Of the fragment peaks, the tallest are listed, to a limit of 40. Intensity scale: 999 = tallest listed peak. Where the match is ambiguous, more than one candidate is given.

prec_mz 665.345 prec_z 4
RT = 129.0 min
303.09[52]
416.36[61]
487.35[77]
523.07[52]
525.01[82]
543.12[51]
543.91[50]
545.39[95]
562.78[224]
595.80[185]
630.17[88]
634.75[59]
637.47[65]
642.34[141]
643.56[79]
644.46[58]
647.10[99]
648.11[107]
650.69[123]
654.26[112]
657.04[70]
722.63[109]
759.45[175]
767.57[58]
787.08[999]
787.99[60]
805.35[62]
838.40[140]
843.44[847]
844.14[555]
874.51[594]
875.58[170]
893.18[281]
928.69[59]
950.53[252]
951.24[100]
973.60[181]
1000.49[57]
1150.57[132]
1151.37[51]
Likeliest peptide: [Carbamyl]-LRPFLLRDGGDC[Carbamidomethyl]ELVDVDEGIVK - 50%; something else - 50%
Measured neutral mass: 2657.351 Da
Fragment assignments: {"416.36": "y4", "545.39": "y5", "759.45": "y7", "874.51": "y8", "973.60": "y9", "487.35": "y9++", "722.63": "b12++", "787.08": "b13++", "525.01": "b13+++", "843.44": "b14++", "562.78": "b14+++", "893.18": "b15++", "595.80": "b15+++", "950.53": "b16++", "767.57": "b20+++", "805.35": "b21+++", "838.40": "b22+++", "642.34": "b11++ or y6-H2O", "1150.57": "b20++ or b10-H2O", "875.58": "y8 M+1"}

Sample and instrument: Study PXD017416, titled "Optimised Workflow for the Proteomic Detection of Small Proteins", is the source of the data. Sample species: Bacillus subtilis subsp. subtilis str. 168. Experimental condition: strain: 168 trp+; material: cells; extract: Lys-C digest; method: LTQ Orbitrap Elite, CID. For these spectra the fragmentation method was CID. Low-resolution MS/MS; allow 0.5 m/z on fragment masses.